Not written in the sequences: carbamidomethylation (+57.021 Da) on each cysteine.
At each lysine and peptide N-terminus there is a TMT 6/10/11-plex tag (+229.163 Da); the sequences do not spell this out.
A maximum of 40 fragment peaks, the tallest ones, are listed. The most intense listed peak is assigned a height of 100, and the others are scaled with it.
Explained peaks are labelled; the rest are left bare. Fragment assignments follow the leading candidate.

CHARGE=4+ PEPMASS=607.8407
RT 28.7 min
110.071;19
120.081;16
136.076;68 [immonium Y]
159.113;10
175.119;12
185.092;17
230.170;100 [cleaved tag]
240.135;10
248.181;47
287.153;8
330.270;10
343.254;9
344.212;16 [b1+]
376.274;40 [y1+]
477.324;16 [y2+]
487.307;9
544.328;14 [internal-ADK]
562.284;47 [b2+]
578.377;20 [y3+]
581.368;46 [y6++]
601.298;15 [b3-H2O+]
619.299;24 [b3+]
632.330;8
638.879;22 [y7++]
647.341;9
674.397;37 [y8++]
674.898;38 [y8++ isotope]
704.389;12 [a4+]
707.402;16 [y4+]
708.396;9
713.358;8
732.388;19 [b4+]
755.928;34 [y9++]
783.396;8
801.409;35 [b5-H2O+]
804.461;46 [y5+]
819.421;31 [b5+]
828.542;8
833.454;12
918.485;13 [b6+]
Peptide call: NW(diox)GLSVYADKPETTK
Probability: 0.90
Molecular formula: C101[13C]12H177N22[15N]3O33
Monoisotopic mass: 2427.3254 Da
Bonds covered: 14 of 14
From protein: Alpha-1-acid glycoprotein 1 (ORM1, P02763)
Organism: Homo sapiens
Order not fixed by the main ion series: none

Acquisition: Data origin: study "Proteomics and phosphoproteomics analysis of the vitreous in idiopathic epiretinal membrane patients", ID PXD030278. In terms of species, the sample is from Homo sapiens. Conditions of this sample: material: vitreous humor. Protease: trypsin. The spectra come from Orbitrap Exploris 480, and fragmentation was by HCD.